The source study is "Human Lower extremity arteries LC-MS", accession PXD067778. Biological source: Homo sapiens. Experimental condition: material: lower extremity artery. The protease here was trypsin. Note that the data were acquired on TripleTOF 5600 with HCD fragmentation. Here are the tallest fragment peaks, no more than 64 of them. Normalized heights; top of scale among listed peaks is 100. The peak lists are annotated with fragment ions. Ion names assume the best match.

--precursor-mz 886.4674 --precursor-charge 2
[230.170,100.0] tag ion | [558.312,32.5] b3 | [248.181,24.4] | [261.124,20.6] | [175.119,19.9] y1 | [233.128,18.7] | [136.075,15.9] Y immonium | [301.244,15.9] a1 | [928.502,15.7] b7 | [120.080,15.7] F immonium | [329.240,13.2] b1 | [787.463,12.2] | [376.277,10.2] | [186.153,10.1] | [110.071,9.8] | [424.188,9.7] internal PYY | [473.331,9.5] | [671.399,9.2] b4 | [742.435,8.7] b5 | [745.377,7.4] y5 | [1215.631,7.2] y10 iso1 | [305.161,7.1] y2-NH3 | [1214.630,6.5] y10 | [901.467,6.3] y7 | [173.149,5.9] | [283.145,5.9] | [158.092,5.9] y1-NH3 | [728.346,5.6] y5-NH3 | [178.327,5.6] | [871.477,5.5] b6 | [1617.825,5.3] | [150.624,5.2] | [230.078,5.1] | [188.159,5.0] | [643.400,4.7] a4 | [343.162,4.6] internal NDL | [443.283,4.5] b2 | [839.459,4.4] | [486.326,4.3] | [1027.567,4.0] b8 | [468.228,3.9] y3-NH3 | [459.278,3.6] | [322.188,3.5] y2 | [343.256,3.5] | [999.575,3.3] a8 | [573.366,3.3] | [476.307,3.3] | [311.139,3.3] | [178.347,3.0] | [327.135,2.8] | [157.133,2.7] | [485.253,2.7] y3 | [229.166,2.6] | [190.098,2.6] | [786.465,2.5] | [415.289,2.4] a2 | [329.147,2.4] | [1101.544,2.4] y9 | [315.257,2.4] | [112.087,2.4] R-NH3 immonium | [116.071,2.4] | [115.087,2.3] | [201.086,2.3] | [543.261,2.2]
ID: [+229.1629]-VNDLAEGVPYYFR
Confidence: 99%
Runners-up: none close
Elemental formula: C80[13C]4H123N18[15N]O23
Monoisotopic mass: 1770.9144 Da
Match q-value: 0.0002
Protein: Titin (TTN, Q8WZ42)
Location: 29436-29448
Protein's organism: Homo sapiens
Residues whose order the peaks leave open: P9-Y10